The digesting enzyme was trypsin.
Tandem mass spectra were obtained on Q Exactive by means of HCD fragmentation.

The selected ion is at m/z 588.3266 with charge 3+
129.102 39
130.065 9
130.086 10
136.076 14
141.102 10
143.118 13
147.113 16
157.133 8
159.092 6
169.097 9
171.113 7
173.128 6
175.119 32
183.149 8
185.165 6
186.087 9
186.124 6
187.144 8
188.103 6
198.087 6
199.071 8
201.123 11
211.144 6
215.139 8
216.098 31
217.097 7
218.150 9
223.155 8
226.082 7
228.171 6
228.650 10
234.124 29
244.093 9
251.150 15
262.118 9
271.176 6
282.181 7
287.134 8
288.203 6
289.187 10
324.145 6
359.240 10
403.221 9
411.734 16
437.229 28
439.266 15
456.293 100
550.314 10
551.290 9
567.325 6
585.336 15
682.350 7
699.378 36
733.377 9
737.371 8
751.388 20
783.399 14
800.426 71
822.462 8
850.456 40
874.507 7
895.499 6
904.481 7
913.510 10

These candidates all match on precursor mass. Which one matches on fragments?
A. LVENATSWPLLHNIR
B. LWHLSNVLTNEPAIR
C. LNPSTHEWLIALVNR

Answer: B
The number of matched b and y ions is 2 for A, 13 for B and 1 for C.

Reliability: 0.95
Fragment assignments:
m/z 141.102: int PA-CO
m/z 159.092: imm W
m/z 169.097: int PA
m/z 173.128: int LS-CO
m/z 175.119: y1
m/z 187.144: int LT-CO
m/z 188.103: int TN-CO
m/z 198.087: int TN-H2O
m/z 201.123: int LS
m/z 215.139: int LT
m/z 216.098: int TN
m/z 223.155: int HL-CO
m/z 226.082: int NE-H2O
m/z 228.650: y4^2+
m/z 244.093: int NE
m/z 251.150: int HL
m/z 271.176: y2-NH3
m/z 282.181: int PAI
m/z 288.203: y2
m/z 324.145: int WH
m/z 359.240: y3
m/z 437.229: b3
m/z 439.266: y4-NH3
m/z 456.293: y4
m/z 550.314: b4
m/z 567.325: y5-H2O
m/z 585.336: y5
m/z 682.350: y6-NH3
m/z 699.378: y6
m/z 733.377: b6-H2O
m/z 751.388: b6
m/z 783.399: y7-NH3
m/z 800.426: y7
m/z 822.462: a7
m/z 850.456: b7
m/z 895.499: y8-H2O
m/z 913.510: y8